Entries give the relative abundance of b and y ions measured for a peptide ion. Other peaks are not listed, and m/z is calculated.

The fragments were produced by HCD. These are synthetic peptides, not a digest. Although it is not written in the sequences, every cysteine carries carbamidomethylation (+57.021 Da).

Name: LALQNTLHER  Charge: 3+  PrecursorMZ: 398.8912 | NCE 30
mz 175.119 intens 216 (y1)
mz 185.128 intens 492 (b2)
mz 221.114 intens 57 (y3 2+)
mz 277.656 intens 32 (y4 2+)
mz 298.213 intens 21 (b3)
mz 304.162 intens 219 (y2)
mz 328.180 intens 34 (y5 2+)
mz 385.201 intens 121 (y6 2+)
mz 441.220 intens 875 (y3)
mz 449.230 intens 281 (y7 2+)
mz 505.773 intens 361 (y8 2+)
mz 541.291 intens 310 (y9 2+)
mz 554.305 intens 322 (y4)
mz 655.352 intens 283 (y5)
mz 769.395 intens 999 (y6)
mz 897.454 intens 330 (y7)

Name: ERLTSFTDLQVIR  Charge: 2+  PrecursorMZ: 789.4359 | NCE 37
mz 175.119 intens 692 (y1)
mz 286.151 intens 217 (b2)
mz 288.203 intens 112 (y2)
mz 387.271 intens 77 (y3)
mz 399.235 intens 46 (b3)
mz 475.733 intens 100 (b8 2+)
mz 500.283 intens 40 (b4)
mz 515.330 intens 56 (y4)
mz 532.275 intens 29 (b9 2+)
mz 587.315 intens 56 (b5)
mz 596.304 intens 29 (b10 2+)
mz 628.414 intens 999 (y5)
mz 724.915 intens 380 (y12 2+)
mz 734.383 intens 64 (b6)
mz 743.441 intens 156 (y6)
mz 835.431 intens 53 (b7)
mz 844.489 intens 206 (y7)
mz 950.458 intens 999 (b8)
mz 991.557 intens 193 (y8)
mz 1063.542 intens 182 (b9)
mz 1078.589 intens 301 (y9)
mz 1179.637 intens 335 (y10)
mz 1191.600 intens 224 (b10)
mz 1290.669 intens 126 (b11)
mz 1292.721 intens 257 (y11)
mz 1403.753 intens 54 (b12)

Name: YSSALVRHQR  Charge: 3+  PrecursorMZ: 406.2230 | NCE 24
mz 175.119 intens 17 (y1)
mz 251.103 intens 68 (b2)
mz 348.207 intens 14 (y5 2+)
mz 404.749 intens 46 (y6 2+)
mz 440.267 intens 64 (y7 2+)
mz 483.783 intens 710 (y8 2+)
mz 527.299 intens 999 (y9 2+)

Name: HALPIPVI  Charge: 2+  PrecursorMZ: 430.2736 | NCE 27
mz 132.102 intens 343 (y1)
mz 322.187 intens 176 (b3)
mz 328.223 intens 136 (y3)
mz 419.240 intens 152 (b4)
mz 532.324 intens 999 (b5)
mz 728.445 intens 95 (b7)

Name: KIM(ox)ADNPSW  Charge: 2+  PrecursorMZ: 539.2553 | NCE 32
mz 205.097 intens 430 (y1)
mz 242.186 intens 21 (b2)
mz 292.129 intens 210 (y2)
mz 345.168 intens 35 (b6 2+)
mz 389.182 intens 110 (y3)
mz 389.222 intens 36 (b3)
mz 393.694 intens 15 (b7 2+)
mz 460.259 intens 42 (b4)
mz 575.286 intens 125 (b5)
mz 689.329 intens 999 (b6)
mz 786.381 intens 64 (b7)
mz 873.413 intens 243 (b8)

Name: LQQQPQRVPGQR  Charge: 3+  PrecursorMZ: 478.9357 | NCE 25
mz 175.119 intens 5 (y1)
mz 229.130 intens 9 (y4 2+)
mz 242.150 intens 164 (b2)
mz 356.714 intens 11 (y6 2+)
mz 360.199 intens 5 (y3)
mz 370.208 intens 24 (b3)
mz 420.744 intens 5 (y7 2+)
mz 440.243 intens 23 (b7 2+)
mz 457.252 intens 83 (y4)
mz 469.270 intens 233 (y8 2+)
mz 489.778 intens 17 (b8 2+)
mz 498.267 intens 15 (b4)
mz 533.299 intens 145 (y9 2+)
mz 556.320 intens 5 (y5)
mz 597.329 intens 999 (y10 2+)
mz 661.358 intens 205 (y11 2+)
mz 978.548 intens 2 (b8)

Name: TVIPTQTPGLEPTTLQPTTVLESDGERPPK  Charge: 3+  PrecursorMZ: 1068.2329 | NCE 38
mz 147.113 intens 60 (y1)
mz 171.113 intens 347 (y3 2+)
mz 201.123 intens 683 (b2)
mz 244.166 intens 91 (y2)
mz 314.207 intens 67 (b3)
mz 341.218 intens 294 (y3)
mz 497.319 intens 198 (y4)
mz 564.288 intens 67 (y10 2+)
mz 683.383 intens 999 (y6)
mz 763.396 intens 110 (y14 2+)
mz 798.410 intens 97 (y7)
mz 885.442 intens 302 (y8)
mz 1014.485 intens 279 (y9)
mz 1127.569 intens 383 (y10)
mz 1226.638 intens 109 (y11)
mz 1327.685 intens 157 (y12)
mz 1428.733 intens 119 (y13)
mz 1525.786 intens 973 (y14)
mz 1653.844 intens 147 (y15)

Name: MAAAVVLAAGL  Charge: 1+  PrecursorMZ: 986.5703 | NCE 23
mz 260.160 intens 8 (y3)
mz 331.198 intens 11 (y4)
mz 345.159 intens 26 (b4)
mz 444.228 intens 165 (b5)
mz 444.282 intens 44 (y5)
mz 543.296 intens 330 (b6)
mz 642.419 intens 13 (y7)
mz 656.380 intens 609 (b7)
mz 727.417 intens 979 (b8)
mz 798.454 intens 999 (b9)
mz 855.476 intens 498 (b10)

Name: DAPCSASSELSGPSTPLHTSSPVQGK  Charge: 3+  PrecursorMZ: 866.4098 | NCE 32
mz 147.113 intens 418 (y1)
mz 204.134 intens 479 (y2)
mz 332.193 intens 505 (y3)
mz 470.746 intens 290 (y9 2+)
mz 528.314 intens 749 (y5)
mz 746.891 intens 437 (y15 2+)
mz 790.407 intens 390 (y16 2+)
mz 803.426 intens 708 (y8)
mz 846.949 intens 311 (y17 2+)
mz 940.485 intens 543 (y9)
mz 998.503 intens 441 (y20 2+)
mz 1077.537 intens 428 (y22 2+)
mz 1150.621 intens 999 (y11)
mz 1435.754 intens 265 (y14)

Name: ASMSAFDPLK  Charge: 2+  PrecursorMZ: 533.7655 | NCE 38
mz 147.113 intens 188 (y1)
mz 159.076 intens 164 (b2)
mz 260.197 intens 103 (y2)
mz 290.117 intens 24 (b3)
mz 310.176 intens 4 (y5 2+)
mz 357.250 intens 999 (y3)
mz 377.149 intens 12 (b4)
mz 472.277 intens 127 (y4)
mz 619.345 intens 125 (y5)
mz 690.382 intens 179 (y6)
mz 777.414 intens 482 (y7)
mz 908.455 intens 87 (y8)
mz 995.487 intens 30 (y9)

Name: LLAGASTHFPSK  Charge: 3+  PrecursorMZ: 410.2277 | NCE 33
mz 147.113 intens 606 (y1)
mz 227.175 intens 622 (b2)
mz 234.145 intens 225 (y2)
mz 308.166 intens 152 (y5 2+)
mz 331.198 intens 988 (y3)
mz 358.690 intens 115 (y6 2+)
mz 402.206 intens 428 (y7 2+)
mz 437.725 intens 344 (y8 2+)
mz 466.235 intens 999 (y9 2+)
mz 478.266 intens 609 (y4)
mz 501.754 intens 765 (y10 2+)
mz 558.296 intens 91 (y11 2+)
mz 615.325 intens 236 (y5)
mz 716.373 intens 232 (y6)
mz 803.405 intens 389 (y7)
mz 874.442 intens 191 (y8)
mz 931.463 intens 306 (y9)
mz 1002.500 intens 101 (y10)

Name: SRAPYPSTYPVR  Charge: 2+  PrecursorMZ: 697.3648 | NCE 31
mz 175.119 intens 999 (y1)
mz 244.140 intens 457 (b2)
mz 315.178 intens 315 (b3)
mz 575.294 intens 130 (b5)
mz 575.798 intens 136 (y10 2+)
mz 819.436 intens 676 (y7)
mz 860.426 intens 170 (b8)
mz 982.499 intens 132 (y8)
mz 1023.489 intens 363 (b9)
mz 1079.552 intens 632 (y9)
mz 1150.589 intens 486 (y10)
mz 1219.611 intens 178 (b11)